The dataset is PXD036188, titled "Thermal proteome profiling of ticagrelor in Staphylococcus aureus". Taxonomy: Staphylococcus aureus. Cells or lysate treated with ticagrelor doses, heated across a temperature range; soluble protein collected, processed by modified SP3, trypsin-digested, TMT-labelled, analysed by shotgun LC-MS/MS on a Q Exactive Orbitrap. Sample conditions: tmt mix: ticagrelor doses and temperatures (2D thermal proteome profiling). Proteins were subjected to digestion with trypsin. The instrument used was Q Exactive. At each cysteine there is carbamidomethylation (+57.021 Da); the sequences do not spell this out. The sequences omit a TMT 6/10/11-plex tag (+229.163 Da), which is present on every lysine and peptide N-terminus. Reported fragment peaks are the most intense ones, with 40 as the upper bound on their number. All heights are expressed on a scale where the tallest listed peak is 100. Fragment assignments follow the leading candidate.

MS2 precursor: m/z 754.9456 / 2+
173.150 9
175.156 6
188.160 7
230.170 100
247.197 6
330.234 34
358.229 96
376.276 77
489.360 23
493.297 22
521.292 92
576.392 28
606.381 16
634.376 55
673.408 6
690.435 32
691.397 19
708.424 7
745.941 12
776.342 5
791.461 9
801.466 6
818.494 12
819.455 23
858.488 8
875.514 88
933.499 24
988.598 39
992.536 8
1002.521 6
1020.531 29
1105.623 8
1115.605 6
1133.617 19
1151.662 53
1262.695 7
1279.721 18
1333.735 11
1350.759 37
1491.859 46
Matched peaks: 376.276 y1, 489.360 y2, 576.392 y3, 690.435 y4, 818.494 y5, 875.514 y6, 988.598 y7, 1151.662 y8, 358.229 b1, 521.292 b2, 634.376 b3, 691.397 b4, 819.455 b5, 933.499 b6, 1020.531 b7, 1133.617 b8, 673.408 y4-NH3, 801.466 y5-NH3, 858.488 y6-NH3, 1002.521 b7-H2O, 1115.605 b8-H2O, 330.234 a1, 493.297 a2, 606.381 a3, 791.461 a5, 992.536 a7, 1105.623 a8, 745.941 precursor-H2O^2+, 230.170 intact tag
Rank 1: QYIGQNSIK
Match probability: 0.99
Modifications: only the fixed ones
Molecular formula: C62[13C]8H115N15[15N]2O19
Monoisotopic mass: 1507.8764 Da
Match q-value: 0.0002
From protein: Holliday junction branch migration complex subunit RuvB (ruvB, P66757)
Residues: 28-36